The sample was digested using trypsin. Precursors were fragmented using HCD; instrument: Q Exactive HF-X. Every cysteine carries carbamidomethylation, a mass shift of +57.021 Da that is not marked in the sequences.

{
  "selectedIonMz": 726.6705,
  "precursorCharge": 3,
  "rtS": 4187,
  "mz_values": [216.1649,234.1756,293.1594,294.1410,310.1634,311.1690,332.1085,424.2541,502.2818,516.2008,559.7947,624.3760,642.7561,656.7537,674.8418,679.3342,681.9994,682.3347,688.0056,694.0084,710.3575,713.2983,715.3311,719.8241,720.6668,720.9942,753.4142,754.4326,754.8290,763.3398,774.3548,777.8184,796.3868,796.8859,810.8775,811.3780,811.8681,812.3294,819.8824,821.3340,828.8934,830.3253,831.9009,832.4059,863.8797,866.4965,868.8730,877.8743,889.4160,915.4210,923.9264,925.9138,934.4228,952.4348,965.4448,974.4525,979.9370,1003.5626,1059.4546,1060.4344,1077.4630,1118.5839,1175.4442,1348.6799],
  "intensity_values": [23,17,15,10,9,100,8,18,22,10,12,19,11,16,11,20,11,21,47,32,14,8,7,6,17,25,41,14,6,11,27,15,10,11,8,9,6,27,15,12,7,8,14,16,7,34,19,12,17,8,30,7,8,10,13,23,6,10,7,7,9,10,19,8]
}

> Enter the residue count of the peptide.
Peptide length = 18 residues.

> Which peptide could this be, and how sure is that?
K(+4.03)TS(+79.97)DANETEDHLESLICK(+4.03) (confidence 95%)

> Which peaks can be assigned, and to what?
311.1690 -> y2, 424.2541 -> y3, 624.3760 -> y5, 753.4142 -> y6, 866.4965 -> y7, 1003.5626 -> y8, 502.2818 -> y8^2, 1118.5839 -> y9, 559.7947 -> y9^2, 1348.6799 -> y11, 674.8418 -> y11^2, 796.3868 -> y13^2, 831.9009 -> y14^2, 889.4160 -> y15^2, 234.1756 -> b2, 516.2008 -> b4, 830.3253 -> b7, 1175.4442 -> b10, 656.7537 -> b11^2, 713.2983 -> b12^2, 777.8184 -> b13^2, 821.3340 -> b14^2, 877.8743 -> b15^2, 934.4228 -> b16^2, 293.1594 -> y2-H2O, 294.1410 -> y2-NH3, 923.9264 -> y16-H3PO4^2, 974.4525 -> y17-H3PO4^2, 216.1649 -> b2-H2O, 1077.4630 -> b10-H3PO4, 812.3294 -> b14-H2O^2, 828.8934 -> b15-H3PO4^2, 868.8730 -> b15-H2O^2, 925.9138 -> b16-NH3^2, 965.4448 -> b17-H3PO4^2, 694.0084 -> precursor-H3PO4^3, 720.6668 -> precursor-H2O^3, 720.9942 -> precursor-NH3^3, 796.8859 -> y13^2 isotope, 832.4059 -> y14^2 isotope